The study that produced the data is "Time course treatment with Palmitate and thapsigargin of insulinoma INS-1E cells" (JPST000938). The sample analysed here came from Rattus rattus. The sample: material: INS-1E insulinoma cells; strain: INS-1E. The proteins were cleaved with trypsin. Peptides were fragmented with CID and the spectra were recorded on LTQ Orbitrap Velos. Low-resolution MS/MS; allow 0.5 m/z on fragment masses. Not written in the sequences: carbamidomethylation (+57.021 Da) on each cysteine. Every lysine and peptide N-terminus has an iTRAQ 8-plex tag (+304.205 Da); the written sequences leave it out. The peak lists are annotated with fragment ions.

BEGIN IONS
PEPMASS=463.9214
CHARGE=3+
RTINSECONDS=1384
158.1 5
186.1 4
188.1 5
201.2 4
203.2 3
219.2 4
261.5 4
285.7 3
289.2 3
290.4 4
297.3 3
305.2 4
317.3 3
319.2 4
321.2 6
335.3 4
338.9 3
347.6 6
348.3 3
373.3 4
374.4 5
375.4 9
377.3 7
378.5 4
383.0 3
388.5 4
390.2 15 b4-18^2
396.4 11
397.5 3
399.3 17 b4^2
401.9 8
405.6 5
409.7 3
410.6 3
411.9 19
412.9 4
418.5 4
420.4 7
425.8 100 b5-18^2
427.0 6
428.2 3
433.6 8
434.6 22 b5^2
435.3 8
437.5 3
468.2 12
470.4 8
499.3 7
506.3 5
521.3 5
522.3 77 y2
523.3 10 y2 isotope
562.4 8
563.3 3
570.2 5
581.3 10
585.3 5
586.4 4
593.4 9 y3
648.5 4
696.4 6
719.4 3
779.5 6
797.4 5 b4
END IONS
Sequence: M[Oxidation]SEEAAK
Estimated confidence: 80%
Not ruled out: something else, probability 20%
Precursor neutral mass: 1388.742 Da